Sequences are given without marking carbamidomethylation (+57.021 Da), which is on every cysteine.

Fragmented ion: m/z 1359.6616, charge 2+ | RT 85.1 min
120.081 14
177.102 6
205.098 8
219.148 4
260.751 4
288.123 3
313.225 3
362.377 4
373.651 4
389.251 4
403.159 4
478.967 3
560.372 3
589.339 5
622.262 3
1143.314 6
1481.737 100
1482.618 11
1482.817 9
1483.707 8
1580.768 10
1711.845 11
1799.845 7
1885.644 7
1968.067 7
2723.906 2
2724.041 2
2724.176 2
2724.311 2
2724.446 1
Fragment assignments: 389.251: y3, 1481.737: y13, 1711.845: y15, 205.098: b2, 403.159: b4-H2O, 177.102: a2, 120.081: Imm-F
Best candidate: GFESVSAEISMVPATYMSLEAETIR
Posterior probability: 90%
Theoretical neutral mass: 2717.2928 Da; Error: +5.8 ppm; Intensity explained: 57%; Backbone bonds with an ion: 4 of 24; Order not shown by the fragments: G1-F2, E3-S10, M11-V12, P13-E22, T23-R25

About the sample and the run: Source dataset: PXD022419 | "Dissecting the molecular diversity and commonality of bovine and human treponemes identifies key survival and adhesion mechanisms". Sample conditions: material: cell pellet. The peptides come from proteins digested with trypsin. Instrument | Q Exactive.